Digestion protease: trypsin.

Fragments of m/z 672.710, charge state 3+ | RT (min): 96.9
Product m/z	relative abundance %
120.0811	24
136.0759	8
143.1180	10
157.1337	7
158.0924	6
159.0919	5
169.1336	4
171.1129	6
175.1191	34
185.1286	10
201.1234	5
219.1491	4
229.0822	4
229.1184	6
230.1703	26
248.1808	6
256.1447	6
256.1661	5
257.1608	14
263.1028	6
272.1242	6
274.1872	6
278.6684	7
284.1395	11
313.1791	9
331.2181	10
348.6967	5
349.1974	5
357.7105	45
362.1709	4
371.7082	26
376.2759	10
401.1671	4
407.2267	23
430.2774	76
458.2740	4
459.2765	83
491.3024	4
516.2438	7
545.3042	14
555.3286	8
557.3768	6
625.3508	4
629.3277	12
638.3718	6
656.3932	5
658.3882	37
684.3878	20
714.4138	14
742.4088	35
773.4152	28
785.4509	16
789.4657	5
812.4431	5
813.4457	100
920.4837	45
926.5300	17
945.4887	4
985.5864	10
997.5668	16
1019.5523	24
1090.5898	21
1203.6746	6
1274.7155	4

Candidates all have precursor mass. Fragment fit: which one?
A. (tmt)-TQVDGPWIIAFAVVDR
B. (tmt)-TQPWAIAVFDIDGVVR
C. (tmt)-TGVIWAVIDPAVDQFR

B, peptide (tmt)-TQPWAIAVFDIDGVVR.

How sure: 99%
Fragment annotation: 120.0811 = imm F | 143.1180 = internal AV-CO | 157.1337 = internal AI-CO | 158.0924 = y1-NH3 | 159.0919 = imm W | 171.1129 = internal AV | 175.1191 = y1 | 185.1286 = internal AI | 201.1234 = internal DI-CO | 229.1184 = internal DI | 230.1703 = intact tag | 256.1447 = internal PW-CO | 256.1661 = internal AIA | 257.1608 = y2-NH3 | 263.1028 = internal FD | 272.1242 = internal DGV | 274.1872 = y2 | 284.1395 = internal PW | 331.2181 = b1 | 362.1709 = internal VFD | 401.1671 = internal DIDG | 430.2774 = y4 | 459.2765 = b2 | 545.3042 = y5 | 658.3882 = y6 | 714.4138 = a4 | 742.4088 = b4 | 773.4152 = y7 | 785.4509 = a5 | 813.4457 = b5 | 920.4837 = y8 | 926.5300 = b6 | 997.5668 = b7 | 1019.5523 = y9 | 1090.5898 = y10 | 1203.6746 = y11 | 1274.7155 = y12